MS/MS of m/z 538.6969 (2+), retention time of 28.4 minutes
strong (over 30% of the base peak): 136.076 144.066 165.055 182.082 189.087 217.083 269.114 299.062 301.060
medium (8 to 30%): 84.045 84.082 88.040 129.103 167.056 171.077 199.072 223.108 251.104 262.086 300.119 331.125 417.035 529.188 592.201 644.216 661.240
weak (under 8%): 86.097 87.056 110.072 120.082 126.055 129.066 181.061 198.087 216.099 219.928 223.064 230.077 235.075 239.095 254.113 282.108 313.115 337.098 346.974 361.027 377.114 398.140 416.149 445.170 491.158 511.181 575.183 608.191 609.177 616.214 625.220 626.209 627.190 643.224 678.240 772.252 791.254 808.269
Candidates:
* DTTNDNM(+15.99)SY 0.99
Modifications: oxidation on M7 | Elemental formula: C41H61N11O21S | Monoisotopic mass: 1075.3764 Da | Precursor mass error: +2.6 ppm | Bond coverage: 4 of 8 | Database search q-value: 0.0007
Fragment matches: 182.082 y1, 136.076 Imm-Y, 189.087 a2, 269.114 y2, 217.083 b2, 300.119 b3-18, 251.104 y2-18, 199.072 b2-18, 88.040 a1, 262.086 int NM(+15.99), 661.240 b6, 331.125 int TND, 644.216 b6-17, 529.188 b5-18, 398.140 y3-18, 377.114 int DNM(+15.99), 445.170 int TNDN, 235.075 int M(+15.99)S, 216.099 int TN, 230.077 int ND, 87.056 Imm-N, 491.158 int NDNM(+15.99), 416.149 y3, 791.254 b7-17, 198.087 int TN-18, 313.115 int TND-18

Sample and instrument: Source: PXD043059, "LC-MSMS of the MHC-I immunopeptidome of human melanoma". Species sampled: Homo sapiens. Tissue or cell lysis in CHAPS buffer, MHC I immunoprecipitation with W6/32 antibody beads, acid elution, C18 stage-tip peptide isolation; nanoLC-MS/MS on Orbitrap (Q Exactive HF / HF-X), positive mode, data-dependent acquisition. The sample: extract: MHC class I immunoprecipitated peptides. The spectra come from peptides that were not subjected to protease digestion.